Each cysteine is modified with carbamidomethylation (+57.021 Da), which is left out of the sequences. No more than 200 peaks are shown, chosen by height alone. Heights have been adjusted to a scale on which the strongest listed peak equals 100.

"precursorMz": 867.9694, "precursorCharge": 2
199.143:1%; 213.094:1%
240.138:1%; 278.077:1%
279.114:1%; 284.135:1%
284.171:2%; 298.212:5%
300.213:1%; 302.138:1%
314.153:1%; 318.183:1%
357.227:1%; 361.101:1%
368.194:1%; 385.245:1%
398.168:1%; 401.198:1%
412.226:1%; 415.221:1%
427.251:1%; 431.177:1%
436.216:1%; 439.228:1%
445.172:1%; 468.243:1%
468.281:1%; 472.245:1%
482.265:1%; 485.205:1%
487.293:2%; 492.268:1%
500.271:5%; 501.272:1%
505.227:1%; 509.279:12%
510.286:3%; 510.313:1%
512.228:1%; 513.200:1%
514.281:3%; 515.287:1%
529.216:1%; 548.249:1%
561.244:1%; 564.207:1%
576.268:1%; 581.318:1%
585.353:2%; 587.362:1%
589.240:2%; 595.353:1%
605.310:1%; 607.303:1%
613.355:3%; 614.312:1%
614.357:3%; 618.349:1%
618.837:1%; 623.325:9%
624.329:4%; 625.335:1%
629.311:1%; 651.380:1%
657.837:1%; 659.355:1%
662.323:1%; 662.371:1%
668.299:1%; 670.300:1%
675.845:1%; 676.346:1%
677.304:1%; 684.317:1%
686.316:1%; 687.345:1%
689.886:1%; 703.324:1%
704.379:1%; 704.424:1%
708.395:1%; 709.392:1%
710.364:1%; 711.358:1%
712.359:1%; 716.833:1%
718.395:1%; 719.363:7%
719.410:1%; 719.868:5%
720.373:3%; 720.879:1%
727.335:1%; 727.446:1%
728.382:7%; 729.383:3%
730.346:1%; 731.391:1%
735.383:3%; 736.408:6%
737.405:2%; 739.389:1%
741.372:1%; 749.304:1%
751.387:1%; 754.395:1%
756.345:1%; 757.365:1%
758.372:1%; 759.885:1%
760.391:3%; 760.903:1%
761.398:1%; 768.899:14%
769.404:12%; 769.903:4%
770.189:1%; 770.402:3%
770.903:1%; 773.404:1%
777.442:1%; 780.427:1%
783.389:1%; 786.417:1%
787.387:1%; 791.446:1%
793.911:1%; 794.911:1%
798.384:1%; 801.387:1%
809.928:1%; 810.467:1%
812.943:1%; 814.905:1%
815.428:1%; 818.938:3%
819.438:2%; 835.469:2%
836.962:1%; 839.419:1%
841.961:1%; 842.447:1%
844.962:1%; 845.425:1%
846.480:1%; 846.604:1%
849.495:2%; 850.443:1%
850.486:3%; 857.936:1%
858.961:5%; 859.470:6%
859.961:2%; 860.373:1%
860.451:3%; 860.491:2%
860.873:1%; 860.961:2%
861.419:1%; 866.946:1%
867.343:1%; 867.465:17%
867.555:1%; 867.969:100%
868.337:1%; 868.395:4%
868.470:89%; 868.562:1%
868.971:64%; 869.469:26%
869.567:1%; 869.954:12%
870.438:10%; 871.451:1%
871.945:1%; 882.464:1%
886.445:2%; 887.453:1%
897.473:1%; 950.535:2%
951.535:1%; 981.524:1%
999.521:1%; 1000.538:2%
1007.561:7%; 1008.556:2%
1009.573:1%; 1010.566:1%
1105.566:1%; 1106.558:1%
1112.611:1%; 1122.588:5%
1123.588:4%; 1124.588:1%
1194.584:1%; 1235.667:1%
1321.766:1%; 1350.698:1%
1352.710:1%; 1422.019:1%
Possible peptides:
1) VVVSDLDGTLLNPQHK: 99%
Formula: C76H127N21O25
Precursor mass error: -4.0 ppm
Cleavages seen: 14 of 15
Neutral mass: 1733.924 Da
What each peak is:
- 199.143: b2
- 284.171: y2
- 298.212: b3
- 385.245: b4
- 401.198: VVSD internal
- 412.226: y3
- 431.177: SDLD internal
- 482.265: b5-H2O
- 500.271: b5
- 501.272: b5 isotope
- 509.279: y4
- 510.286: y4 isotope
- 595.353: b6-H2O
- 613.355: b6
- 614.357: b6 isotope
- 618.349: y11 2+
- 623.325: y5
- 624.329: y5 isotope
- 625.335: y5 2nd isotope
- 675.845: y12 2+
- 676.346: y12 2+ isotope
- 710.364: b7-H2O
- 719.363: y13 2+
- 719.868: y13 2+ isotope
- 720.373: y13 2+ 2nd isotope
- 720.879: y13 2+ 3rd isotope
- 728.382: b7
- 729.383: b7 isotope
- 736.408: y6
- 737.405: y6 isotope
- 759.885: y14-H2O 2+
- 760.391: y14-NH3 2+
- 768.899: y14 2+
- 769.404: y14 2+ isotope
- 769.903: y14 2+ 2nd isotope
- 770.402: y14 2+ 3rd isotope
- 786.417: b15-NH3 2+
- 794.911: b15 2+
- 809.928: y15-NH3 2+
- 849.495: y7
- 858.961: p-H2O 2+
- 859.470: p-NH3 2+
- 867.969: p 2+
- 868.470: p 2+ isotope
- 868.971: p 2+ 2nd isotope
- 869.469: p 2+ 3rd isotope
- 886.445: b9
- 887.453: b9 isotope
- 950.535: y8
- 951.535: y8 isotope
- 981.524: b10-H2O
- 999.521: b10
- 1007.561: y9
- 1008.556: y9 isotope
- 1105.566: y10-NH3
- 1112.611: b11
- 1122.588: y10
- 1123.588: y10 isotope
- 1124.588: y10 2nd isotope
- 1235.667: y11
- 1350.698: y12

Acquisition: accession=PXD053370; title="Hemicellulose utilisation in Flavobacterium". Sample origin: Flavobacterium sp. F52. Experimental condition: material: whole cells; medium: minimal A medium with glucose. The enzyme used for digestion was trypsin. The data come from Orbitrap Fusion.